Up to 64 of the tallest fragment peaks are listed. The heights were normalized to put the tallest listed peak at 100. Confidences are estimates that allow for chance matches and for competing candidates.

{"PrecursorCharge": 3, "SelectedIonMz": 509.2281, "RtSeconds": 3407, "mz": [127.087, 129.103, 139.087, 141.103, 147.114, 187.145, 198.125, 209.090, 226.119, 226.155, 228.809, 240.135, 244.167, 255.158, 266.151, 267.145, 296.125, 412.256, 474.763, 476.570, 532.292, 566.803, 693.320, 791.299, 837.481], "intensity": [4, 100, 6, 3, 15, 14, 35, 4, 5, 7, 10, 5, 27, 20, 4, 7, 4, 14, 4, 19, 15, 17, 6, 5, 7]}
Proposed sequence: S(+79.97)KS(+79.97)PEAEKPPAPK (confidence 99%)
Modified residues: phosphorylation on S1 and phosphorylation on S3; Chemical formula: C60H102N16O26P2; Monoisotopic mass: 1524.6626 Da; Precursor mass error: -0.1 ppm; Share of listed intensity explained: 81%; Backbone bonds with an ion: 6 of 12; Protein match: Muscle M-line assembly protein unc-89 (unc-89, O01761); Position in protein: 1874-1886; Organism: Caenorhabditis elegans; Precursor neutral mass: 1524.662 Da; Residues the ladder does not order: S1-S3, P4-E5, A6-K8, P10-A11
Fragment assignments:
y1-18 129.103
y1 147.114
b2-98 198.125
y2-18 226.155
y2 244.167
y5^2 255.158
PPA internal 266.151
y4 412.256
y9-18^2 474.763
prec-98^3 476.570
y10^2 532.292
y11-98^2 566.803
b7-98 791.299
y8 837.481

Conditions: The sample under study is from Caenorhabditis elegans. Conditions of this sample: material: whole animals, neuronal proteins labelled by TurboID; genotype: pan-neuronal pkc-1(A160E) gain of function; pan-neuronal TurboID; time: young adult; extract: streptavidin-enriched proteins, phosphopeptides. For digestion, trypsin was used. Fragment spectra were generated by HCD and measured on Q Exactive HF.